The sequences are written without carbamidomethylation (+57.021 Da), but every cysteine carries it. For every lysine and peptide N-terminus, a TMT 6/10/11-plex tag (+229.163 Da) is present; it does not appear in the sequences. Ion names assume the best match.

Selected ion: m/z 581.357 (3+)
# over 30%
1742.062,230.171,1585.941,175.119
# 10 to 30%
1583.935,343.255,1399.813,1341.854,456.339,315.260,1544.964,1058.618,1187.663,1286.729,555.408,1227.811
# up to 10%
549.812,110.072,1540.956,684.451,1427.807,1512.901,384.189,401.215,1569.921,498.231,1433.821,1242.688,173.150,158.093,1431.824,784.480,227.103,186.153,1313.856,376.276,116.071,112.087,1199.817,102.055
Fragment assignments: 175.119 [y_1]; 401.215 [y_3]; 1058.618 [y_7]; 1187.663 [y_8]; 1286.729 [y_9]; 1399.813 [y_10]; 343.255 [b_1]; 456.339 [b_2]; 555.408 [b_3]; 684.451 [b_4]; 1227.811 [b_7]; 1341.854 [b_8]; 784.480 [b_10(2+)]; 158.093 [y_1-NH3]; 384.189 [y_3-NH3]; 498.231 [y_4-NH3]; 315.260 [a_1]; 1199.817 [a_7]; 1313.856 [a_8]; 1742.062 [precursor]; 102.055 [immonium E]; 112.087 [immonium R-NH3]; 230.171 [whole tag]
Ranked matches:
1. ILVESVKNPER (0.99)
PTMs: only the fixed ones | Elemental formula: C72[13C]8H138N18[15N]2O22 | Share of listed intensity explained: 71% | Bond coverage: 7 of 10 | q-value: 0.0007 | Species: Homo sapiens | Order not shown by the fragments: S5-K7, P9-E10

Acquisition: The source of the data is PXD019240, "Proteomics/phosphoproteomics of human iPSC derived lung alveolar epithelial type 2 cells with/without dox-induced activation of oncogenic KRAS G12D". Organism: Homo sapiens. Enzymatic digestion was performed using trypsin. Run on Q Exactive HF-X. Fragment peaks have been charge-reduced to 1+ wherever their charge could be determined.